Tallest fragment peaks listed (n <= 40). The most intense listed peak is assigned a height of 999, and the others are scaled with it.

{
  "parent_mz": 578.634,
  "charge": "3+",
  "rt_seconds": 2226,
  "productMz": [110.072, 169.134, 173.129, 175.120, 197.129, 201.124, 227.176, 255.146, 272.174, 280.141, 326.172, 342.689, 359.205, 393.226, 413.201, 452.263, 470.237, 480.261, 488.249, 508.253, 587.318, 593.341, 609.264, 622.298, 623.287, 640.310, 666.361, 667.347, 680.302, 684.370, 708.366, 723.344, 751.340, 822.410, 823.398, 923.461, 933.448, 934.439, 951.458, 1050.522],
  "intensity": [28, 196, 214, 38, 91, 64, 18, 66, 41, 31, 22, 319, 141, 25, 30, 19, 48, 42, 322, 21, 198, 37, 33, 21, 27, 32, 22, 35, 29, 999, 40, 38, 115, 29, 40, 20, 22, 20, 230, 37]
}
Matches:
  SIAAHLDN[+0.9840]QVPVESPR | 70%
  SIAAHLDNQ[+0.9840]VPVESPR | 30%
Species: Homo sapiens
Peak annotations (top candidate): 175.120 is y1, 272.174 is y2, 359.205 is y3, 488.249 is y4, 587.318 is y5, 684.370 is y6, 342.689 is y6^2, 201.124 is b2, 480.261 is b5, 593.341 is b6, 708.366 is b7, 823.398 is b8, 951.458 is b9, 1050.522 is b10, 255.146 is y2-NH3, 470.237 is y4-H2O, 666.361 is y6-H2O, 667.347 is y6-NH3, 933.448 is b9-H2O, 934.439 is b9-NH3, 173.129 is a2, 452.263 is a5, 923.461 is a9, 169.134 is int. VP-CO, 197.129 is int. VP, 280.141 is int. AAH, 326.172 is int. PVE, 393.226 is int. IAAH, 413.201 is int. PVES, 110.072 is Imm-H

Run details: Source organism: Homo sapiens. Fragmentation type: HCD.